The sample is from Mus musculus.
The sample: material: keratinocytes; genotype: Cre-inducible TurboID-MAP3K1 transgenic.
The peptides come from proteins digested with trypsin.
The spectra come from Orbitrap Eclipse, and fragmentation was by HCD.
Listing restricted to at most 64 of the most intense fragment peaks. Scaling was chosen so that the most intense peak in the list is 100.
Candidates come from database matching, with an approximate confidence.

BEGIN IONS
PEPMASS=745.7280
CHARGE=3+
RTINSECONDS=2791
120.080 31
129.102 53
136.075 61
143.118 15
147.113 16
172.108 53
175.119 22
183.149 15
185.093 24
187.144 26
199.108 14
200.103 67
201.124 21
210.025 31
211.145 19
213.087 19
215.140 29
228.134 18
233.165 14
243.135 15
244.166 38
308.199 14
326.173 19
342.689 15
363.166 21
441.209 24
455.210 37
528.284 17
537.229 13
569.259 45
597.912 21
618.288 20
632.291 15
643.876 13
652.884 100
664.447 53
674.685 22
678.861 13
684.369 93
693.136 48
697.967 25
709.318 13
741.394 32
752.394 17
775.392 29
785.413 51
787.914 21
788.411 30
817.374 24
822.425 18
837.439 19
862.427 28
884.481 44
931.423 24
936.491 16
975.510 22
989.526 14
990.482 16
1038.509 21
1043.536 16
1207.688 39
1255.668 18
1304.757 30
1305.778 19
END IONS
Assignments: 147.113 y1; 244.166 y2; 684.369 y6; 342.689 y6++; 785.413 y7; 884.481 y8; 1207.688 y11; 1304.757 y12; 652.884 y12++; 200.103 b2; 363.166 b3; 817.374 b7; 931.423 b8; 129.102 y1-H2O; 643.876 y12-H2O++; 172.108 a2; 308.199 int(PPL); 326.173 int(PDL); 441.209 int(PSQQ); 569.259 int(PDLEN); 136.075 imm(Y)
Proposed peptides:
  (cam)-AAYPDLENPPLIVTPSQQPK	moderate
Precursor neutral mass: 2234.162 Da